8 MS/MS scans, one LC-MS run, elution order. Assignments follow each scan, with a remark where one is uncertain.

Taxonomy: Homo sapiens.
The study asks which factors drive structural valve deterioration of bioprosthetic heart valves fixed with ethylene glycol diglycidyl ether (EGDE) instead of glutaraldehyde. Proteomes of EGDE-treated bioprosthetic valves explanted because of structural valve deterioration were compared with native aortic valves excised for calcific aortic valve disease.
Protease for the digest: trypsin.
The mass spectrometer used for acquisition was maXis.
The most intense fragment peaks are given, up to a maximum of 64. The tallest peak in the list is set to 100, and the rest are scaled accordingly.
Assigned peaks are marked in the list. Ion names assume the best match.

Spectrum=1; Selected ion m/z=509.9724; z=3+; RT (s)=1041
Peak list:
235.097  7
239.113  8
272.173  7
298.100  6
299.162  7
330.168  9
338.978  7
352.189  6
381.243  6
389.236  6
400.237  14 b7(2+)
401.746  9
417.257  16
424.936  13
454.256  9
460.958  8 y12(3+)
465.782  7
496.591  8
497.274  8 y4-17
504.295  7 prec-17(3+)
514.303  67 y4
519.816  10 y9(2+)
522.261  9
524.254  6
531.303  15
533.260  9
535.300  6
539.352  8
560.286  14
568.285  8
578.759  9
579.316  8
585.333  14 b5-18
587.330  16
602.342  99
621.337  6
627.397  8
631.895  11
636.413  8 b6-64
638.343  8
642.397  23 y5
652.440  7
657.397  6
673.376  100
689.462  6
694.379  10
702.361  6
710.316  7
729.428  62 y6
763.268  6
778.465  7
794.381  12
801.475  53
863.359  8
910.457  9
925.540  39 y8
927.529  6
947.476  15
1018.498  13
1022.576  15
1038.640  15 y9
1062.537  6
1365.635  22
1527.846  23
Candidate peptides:
1. M[+15.9949]KTLLPVSKPEIR, 55%
2. anything else, 45%
Precursor neutral mass: 1526.895 Da

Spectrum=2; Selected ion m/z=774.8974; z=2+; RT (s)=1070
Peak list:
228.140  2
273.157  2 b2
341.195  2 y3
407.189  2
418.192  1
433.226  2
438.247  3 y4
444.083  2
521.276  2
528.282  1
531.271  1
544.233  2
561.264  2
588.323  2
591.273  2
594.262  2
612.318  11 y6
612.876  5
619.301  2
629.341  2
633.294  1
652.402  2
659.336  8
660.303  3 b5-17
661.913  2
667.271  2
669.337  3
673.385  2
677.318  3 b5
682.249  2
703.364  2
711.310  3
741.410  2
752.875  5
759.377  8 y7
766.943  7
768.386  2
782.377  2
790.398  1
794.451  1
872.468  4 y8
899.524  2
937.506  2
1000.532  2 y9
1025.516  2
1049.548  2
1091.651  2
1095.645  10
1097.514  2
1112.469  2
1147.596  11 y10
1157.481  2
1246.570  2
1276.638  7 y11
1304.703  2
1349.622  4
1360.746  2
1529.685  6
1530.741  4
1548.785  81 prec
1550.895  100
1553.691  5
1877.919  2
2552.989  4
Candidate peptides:
1. [+57.0215]-SKEFQLFSSPHGK, 50%
2. SK[+57.0215]EFQLFSSPHGK, 20%
3. anything else, 30%
Localization is not certain.
Precursor neutral mass: 1547.780 Da

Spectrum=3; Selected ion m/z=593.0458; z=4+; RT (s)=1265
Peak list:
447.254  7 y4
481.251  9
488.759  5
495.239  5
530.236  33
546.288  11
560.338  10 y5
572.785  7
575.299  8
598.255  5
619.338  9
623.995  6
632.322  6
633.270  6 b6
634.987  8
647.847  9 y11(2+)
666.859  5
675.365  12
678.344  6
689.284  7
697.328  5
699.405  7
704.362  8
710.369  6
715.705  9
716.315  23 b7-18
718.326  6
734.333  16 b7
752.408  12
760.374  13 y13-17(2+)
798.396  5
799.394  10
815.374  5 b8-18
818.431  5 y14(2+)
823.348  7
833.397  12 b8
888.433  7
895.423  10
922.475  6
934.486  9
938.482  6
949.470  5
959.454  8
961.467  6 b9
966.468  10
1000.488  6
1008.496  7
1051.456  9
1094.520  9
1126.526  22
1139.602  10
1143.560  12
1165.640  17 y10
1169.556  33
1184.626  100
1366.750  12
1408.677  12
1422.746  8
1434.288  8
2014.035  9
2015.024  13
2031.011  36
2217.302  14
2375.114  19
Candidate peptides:
1. AHYGGFTVQNEAN[+0.9840]KYQISVNK, 65%
2. AHYGGFTVQNEANKYQ[+0.9840]ISVNK, 15%
3. anything else, 20%
Localization is not certain.
Precursor neutral mass: 2368.154 Da

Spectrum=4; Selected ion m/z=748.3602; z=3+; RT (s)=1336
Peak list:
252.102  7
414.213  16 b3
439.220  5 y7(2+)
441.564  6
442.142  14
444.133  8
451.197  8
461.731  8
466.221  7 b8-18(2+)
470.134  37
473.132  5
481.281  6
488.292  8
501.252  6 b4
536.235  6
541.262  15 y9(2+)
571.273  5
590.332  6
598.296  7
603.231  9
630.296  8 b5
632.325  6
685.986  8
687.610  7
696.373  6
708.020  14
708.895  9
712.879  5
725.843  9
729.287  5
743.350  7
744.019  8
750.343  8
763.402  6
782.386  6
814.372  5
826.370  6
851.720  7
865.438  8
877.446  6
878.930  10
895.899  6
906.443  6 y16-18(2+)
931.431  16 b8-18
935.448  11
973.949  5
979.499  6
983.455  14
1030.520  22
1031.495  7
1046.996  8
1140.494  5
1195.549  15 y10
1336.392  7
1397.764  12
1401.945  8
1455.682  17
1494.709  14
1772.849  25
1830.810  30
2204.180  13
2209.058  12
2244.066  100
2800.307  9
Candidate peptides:
1. LYHSEAFTVNFGDTEEAK[+57.0215]K, 15%
2. LYHSEAFTVNFGD[+57.0215]TEEAKK, 10%
3. LYHSEAFTVNFGDTE[+57.0215]EAKK, 5%
4. LYHSEAFTVNFGDTEE[+57.0215]AKK, 5%
5. anything else, 65%
Localization is not certain.
Precursor neutral mass: 2242.059 Da

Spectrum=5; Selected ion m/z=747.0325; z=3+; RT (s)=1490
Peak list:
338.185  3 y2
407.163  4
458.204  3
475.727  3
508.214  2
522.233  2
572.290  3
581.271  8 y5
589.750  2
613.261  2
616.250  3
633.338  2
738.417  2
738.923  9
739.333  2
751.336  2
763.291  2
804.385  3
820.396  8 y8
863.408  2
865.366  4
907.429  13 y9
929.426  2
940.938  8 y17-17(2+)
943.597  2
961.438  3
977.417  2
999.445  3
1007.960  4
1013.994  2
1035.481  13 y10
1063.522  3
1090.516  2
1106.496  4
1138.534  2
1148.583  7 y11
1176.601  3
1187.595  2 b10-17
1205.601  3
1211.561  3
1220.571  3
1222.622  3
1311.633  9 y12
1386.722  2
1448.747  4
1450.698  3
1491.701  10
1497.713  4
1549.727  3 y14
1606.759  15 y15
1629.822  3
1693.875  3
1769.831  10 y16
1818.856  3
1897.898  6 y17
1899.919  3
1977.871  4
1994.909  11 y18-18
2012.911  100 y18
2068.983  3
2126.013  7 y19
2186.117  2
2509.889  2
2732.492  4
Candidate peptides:
1. LIDQYGTHYLQSGS[-18.0106]LGGEYR, 80%
2. LIDQYGTHYLQS[-18.0106]GSLGGEYR, 5%
3. anything else, 15%
Localization is not certain.
Protein match: Complement component C7 (C7, P10643); Residues: 295-314; Precursor neutral mass: 2238.076 Da

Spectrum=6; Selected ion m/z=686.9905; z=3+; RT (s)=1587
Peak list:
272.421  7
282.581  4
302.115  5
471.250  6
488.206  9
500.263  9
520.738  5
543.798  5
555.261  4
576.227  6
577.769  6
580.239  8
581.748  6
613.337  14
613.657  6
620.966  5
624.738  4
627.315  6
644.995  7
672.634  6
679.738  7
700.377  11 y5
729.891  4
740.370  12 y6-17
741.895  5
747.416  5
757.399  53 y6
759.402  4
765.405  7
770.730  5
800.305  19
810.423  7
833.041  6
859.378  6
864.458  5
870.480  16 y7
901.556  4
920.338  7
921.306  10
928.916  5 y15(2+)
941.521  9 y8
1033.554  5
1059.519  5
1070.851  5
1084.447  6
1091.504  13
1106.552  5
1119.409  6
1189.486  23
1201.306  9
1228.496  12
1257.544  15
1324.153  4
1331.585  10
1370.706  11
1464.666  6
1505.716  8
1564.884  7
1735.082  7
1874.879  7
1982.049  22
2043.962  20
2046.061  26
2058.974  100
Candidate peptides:
1. MAEDWLDC[+57.0215]PALGPGWK[+57.0215]R, 35%
2. anything else, 65%
Precursor neutral mass: 2057.950 Da

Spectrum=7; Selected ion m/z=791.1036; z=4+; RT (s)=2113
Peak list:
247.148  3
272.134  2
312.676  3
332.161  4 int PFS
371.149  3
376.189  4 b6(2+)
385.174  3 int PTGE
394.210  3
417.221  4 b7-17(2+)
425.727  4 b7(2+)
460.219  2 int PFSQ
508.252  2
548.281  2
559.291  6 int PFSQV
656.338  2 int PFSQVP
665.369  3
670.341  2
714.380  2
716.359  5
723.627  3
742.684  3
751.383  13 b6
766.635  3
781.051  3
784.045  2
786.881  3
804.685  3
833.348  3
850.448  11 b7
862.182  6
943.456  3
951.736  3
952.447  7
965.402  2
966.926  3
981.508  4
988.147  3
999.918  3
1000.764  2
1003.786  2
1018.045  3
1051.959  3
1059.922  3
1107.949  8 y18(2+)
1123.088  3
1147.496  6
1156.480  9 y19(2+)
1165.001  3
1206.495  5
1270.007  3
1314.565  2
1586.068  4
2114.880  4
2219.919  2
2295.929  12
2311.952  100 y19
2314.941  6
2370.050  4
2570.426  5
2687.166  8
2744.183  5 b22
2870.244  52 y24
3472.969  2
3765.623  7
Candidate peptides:
1. YKPFSQVPTGEVFYYSC[+57.0215]EYNFVSPSK with a calcium ion in place of two protons (+37.947 Da); the site is not settled, 40%
2. anything else, 60%
Precursor neutral mass: 3160.385 Da

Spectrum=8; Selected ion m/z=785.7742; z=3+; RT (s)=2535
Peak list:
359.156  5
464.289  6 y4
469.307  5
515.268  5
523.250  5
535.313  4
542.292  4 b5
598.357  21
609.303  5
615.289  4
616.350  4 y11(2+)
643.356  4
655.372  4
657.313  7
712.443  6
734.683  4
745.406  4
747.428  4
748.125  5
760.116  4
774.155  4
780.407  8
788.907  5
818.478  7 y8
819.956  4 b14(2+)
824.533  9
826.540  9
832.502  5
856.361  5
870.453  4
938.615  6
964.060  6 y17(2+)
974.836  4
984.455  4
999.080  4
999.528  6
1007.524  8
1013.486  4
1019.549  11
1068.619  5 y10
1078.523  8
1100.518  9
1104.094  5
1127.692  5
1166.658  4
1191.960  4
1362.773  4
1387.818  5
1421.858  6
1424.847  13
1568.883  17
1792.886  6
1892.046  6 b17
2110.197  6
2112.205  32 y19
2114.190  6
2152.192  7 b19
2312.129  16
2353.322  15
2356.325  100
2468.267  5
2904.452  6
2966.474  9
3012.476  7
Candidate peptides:
1. DKNALQN[+0.9840]IILYHLTPGVFIGK, 45%
2. DKN[+0.9840]ALQNIILYHLTPGVFIGK, 10%
3. DKNALQ[+0.9840]NIILYHLTPGVFIGK, 10%
4. anything else, 35%
Localization is not certain.
Precursor neutral mass: 2354.301 Da